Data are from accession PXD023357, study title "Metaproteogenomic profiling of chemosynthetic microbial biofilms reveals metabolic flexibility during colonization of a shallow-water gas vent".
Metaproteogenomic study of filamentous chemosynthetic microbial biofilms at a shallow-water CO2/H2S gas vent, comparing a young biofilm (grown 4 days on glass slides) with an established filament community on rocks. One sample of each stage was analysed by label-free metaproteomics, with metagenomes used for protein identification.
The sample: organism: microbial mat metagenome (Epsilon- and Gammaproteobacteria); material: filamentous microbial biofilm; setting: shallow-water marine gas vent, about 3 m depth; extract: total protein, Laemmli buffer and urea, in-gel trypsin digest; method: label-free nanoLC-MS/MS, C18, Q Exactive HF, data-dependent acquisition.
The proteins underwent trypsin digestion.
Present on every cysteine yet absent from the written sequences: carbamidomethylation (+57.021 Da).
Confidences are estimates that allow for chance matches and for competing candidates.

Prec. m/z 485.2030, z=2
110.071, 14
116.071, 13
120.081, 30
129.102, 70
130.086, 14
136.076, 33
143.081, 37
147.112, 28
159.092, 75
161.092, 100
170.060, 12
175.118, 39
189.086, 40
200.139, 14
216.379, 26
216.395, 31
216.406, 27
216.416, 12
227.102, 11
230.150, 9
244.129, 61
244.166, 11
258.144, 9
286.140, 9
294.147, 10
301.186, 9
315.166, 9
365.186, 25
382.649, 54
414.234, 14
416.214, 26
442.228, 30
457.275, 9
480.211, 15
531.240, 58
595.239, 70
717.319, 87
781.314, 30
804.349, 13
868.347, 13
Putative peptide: TSWDDAM[+15.9949]K
Probability: 99%
Formula: C40H60N10O16S
Explained intensity: 62%
Bond coverage: 7 of 7
Measured neutral mass: 968.391 Da
Annotated peaks: y1-H2O (129.102); y1-NH3 (130.086); y1 (147.112); W immonium (159.092); a2 (161.092); b2 (189.086); y2-CH4SO (230.150); y2 (294.147); y3-CH4SO (301.186); y3 (365.186); y6-NH3++ (382.649); y4-CH4SO (416.214); y4 (480.211); y5-CH4SO (531.240); y5 (595.239); y6-CH4SO (717.319); y6 (781.314); y7-CH4SO (804.349); y7 (868.347)